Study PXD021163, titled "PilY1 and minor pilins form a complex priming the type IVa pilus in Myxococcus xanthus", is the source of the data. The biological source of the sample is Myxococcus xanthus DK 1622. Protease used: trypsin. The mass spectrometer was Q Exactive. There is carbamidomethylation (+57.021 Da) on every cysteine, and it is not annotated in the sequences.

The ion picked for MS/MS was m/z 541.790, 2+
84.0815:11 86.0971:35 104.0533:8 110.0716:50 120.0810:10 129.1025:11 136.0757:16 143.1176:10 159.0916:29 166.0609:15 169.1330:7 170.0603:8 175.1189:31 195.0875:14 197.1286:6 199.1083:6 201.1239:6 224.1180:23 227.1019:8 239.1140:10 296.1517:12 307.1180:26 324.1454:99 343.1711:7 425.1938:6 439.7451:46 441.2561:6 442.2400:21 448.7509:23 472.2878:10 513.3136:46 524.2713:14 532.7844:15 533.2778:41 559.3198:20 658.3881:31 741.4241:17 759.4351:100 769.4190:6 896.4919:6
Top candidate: WHTVSPTVR, 0.99
Modified residues: none
Theoretical neutral mass: 1081.5669 Da
Share of listed intensity explained: 64%
Bond coverage: 6 of 8
Source protein: CENP-V/GFA domain-containing protein (MXAN_5524, Q1D106)
Protein positions: 60-68
Organism: Myxococcus xanthus
Neutral mass: 1081.565 Da
Order taken from the database: P6-V8
Peak assignments:
84.0815 11 unknown
86.0971 35 unknown
104.0533 8 unknown
110.0716 50 immonium H
120.0810 10 unknown
129.1025 11 unknown
136.0757 16 unknown
143.1176 10 unknown
159.0916 29 immonium W
166.0609 15 unknown
169.1330 7 unknown
170.0603 8 unknown
175.1189 31 y1
195.0875 14 unknown
197.1286 6 unknown
199.1083 6 int(PT)
201.1239 6 int(TV)
224.1180 23 unknown
227.1019 8 unknown
239.1140 10 int(HT)
296.1517 12 a2
307.1180 26 unknown
324.1454 99 b2
343.1711 7 unknown
425.1938 6 b3
439.7451 46 y8-18(2+)
441.2561 6 unknown
442.2400 21 unknown
448.7509 23 y8(2+)
472.2878 10 y4
513.3136 46 unknown
524.2713 14 unknown
532.7844 15 prec-18(2+)
533.2778 41 prec-17(2+)
559.3198 20 y5
658.3881 31 y6
741.4241 17 y7-18
759.4351 100 y7
769.4190 6 unknown
896.4919 6 y8